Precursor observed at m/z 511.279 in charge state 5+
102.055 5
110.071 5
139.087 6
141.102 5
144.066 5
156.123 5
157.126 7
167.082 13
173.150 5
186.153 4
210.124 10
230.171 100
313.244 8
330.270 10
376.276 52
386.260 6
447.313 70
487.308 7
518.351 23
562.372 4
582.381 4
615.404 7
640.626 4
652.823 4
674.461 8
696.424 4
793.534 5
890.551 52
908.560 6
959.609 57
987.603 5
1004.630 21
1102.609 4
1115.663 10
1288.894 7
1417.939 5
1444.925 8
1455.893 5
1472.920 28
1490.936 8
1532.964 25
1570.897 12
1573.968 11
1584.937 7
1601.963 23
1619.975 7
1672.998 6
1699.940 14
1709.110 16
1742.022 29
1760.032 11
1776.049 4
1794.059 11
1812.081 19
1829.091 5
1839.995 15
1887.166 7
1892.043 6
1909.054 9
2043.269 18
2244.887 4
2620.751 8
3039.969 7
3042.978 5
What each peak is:
- y(1), 376.276
- y(2), 447.313
- y(3), 518.351
- y(4), 615.404
- b(2), 674.461
- b(7), 1570.897
- b(8), 1699.940
- b(4)-H3PO4, 890.551
- b(5)-H3PO4, 987.603
- b(6)-H3PO4, 1115.663
- b(7)-H3PO4, 1472.920
- b(8)-H3PO4, 1601.963
- b(9)-H3PO4, 1672.998
- b(10)-H3PO4, 1839.995
- a(3), 793.534
- imm(E), 102.055
- cleaved tag, 230.171
Peptide: [TMT6plex]-SK[TMT6plex]FS[Phospho]PQK[TMT6plex]EAS[Phospho]PAAK[TMT6plex] (confidence 98%)
Mods: a TMT 6/10/11-plex tag on the N-terminus, a TMT 6/10/11-plex tag on K2, phosphorylation on S4, a TMT 6/10/11-plex tag on K7, phosphorylation on S10 and a TMT 6/10/11-plex tag on K14
Intensity explained: 49%
Bonds covered: 7 of 13
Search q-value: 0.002
Protein's organism: Homo sapiens
Precursor neutral mass: 2551.359 Da
Residues whose order the peaks leave open: S1-K2, F3-K7, A9-S10

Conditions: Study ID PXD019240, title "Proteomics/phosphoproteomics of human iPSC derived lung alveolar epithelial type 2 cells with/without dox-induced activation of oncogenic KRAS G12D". The sample was obtained from Homo sapiens. Experimental condition: strain: iPSC line with NKX2-1 GFP and SFTPC tdTomato reporters; material: iPSC-derived alveolar epithelial type 2 cells; genotype: doxycycline-inducible KRAS G12D in AAVS1; extract: phosphopeptide enrichment; tmt mix: doxycycline vs vehicle. Enzyme: trypsin. The experiment used Q Exactive HF-X as its mass spectrometer. Fragment m/z values are singly charged equivalents where a charge could be assigned, and as recorded otherwise.